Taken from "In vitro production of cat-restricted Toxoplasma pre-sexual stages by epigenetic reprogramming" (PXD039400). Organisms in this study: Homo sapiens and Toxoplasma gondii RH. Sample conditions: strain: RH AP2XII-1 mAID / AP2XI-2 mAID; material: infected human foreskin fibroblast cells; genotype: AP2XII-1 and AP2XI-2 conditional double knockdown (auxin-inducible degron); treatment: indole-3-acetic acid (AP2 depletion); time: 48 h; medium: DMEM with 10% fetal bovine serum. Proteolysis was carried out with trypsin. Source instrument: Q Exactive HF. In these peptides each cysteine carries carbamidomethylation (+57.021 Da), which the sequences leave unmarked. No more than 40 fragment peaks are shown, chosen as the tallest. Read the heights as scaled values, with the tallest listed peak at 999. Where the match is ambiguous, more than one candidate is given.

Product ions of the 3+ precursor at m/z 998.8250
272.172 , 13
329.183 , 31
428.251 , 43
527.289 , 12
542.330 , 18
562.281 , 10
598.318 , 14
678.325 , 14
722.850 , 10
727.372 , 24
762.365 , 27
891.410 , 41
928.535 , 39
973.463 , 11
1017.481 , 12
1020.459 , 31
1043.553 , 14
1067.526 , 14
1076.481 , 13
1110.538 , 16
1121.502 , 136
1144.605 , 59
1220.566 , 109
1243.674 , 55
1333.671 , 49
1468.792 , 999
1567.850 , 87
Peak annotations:
1121.502,y10
1220.566,y11
1333.671,y12
891.410,y8
1020.459,y9
762.365,y7
727.372,b8
598.318,b7
1076.481,b11
1017.481,y19^2
527.289,b6
562.281,y5
722.850,y13-17^2
Ranking:
- AALEAAAEYADLTTAAQLVTEEAEQESAK (0.90)
PTMs: none
Chemical formula: C127H204N32O51
Precursor error: +6.0 ppm
Share of listed intensity explained: 26%
Cleavages seen: 12 of 28
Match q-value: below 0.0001
Source protein: Glyceraldehyde-3-phosphate dehydrogenase (BN1205_016300, V5BMS8)
Organism: Toxoplasma gondii
Neutral mass: 2993.453 Da
Likely co-fragmented peptide: TVQVVPQVTDAIQAWIAR, charge 2, m/z 998.06; its peaks: b3 329.183, b4 428.251, y8 928.535, y13 1468.792